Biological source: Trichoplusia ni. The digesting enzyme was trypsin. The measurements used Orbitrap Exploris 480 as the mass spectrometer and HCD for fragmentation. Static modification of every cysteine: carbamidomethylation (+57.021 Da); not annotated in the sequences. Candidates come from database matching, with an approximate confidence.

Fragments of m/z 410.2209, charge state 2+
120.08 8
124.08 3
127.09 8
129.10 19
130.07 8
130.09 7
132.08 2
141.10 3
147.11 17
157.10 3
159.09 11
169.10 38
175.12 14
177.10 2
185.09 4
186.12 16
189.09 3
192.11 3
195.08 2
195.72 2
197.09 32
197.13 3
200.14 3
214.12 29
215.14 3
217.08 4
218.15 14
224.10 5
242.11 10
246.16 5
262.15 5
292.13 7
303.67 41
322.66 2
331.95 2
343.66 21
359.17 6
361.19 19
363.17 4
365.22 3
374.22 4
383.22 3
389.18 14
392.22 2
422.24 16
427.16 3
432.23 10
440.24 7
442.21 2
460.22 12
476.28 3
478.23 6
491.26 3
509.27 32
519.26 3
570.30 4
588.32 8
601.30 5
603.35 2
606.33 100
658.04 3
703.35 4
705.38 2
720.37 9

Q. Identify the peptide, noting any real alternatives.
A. VNPSGFAK
Reliability: 99%

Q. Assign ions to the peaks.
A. 147.11 is y1 | 218.15 is y2 | 365.22 is y3 | 422.24 is y4 | 509.27 is y5 | 606.33 is y6 | 303.67 is y6++ | 720.37 is y7 | 214.12 is b2 | 129.10 is y1-H2O | 130.09 is y1-NH3 | 200.14 is y2-H2O | 491.26 is y5-H2O | 588.32 is y6-H2O | 703.35 is y7-NH3 | 197.09 is b2-NH3 | 186.12 is a2 | 157.10 is int. PS-CO | 185.09 is int. PS | 224.10 is int. PSG-H2O | 242.11 is int. PSG | 292.13 is int. SGF | 363.17 is int. SGFA | 389.18 is int. PSGF | 460.22 is int. PSGFA | 120.08 is Imm-F

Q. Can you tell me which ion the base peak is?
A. You are looking at y6 at m/z 606.33, which corresponds to the last 6 residues (PSGFAK), charge 1+.

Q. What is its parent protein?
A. 28S ribosomal protein S28, mitochondrial (LOC113502205, A0A7E5WH30), residues 59 to 66.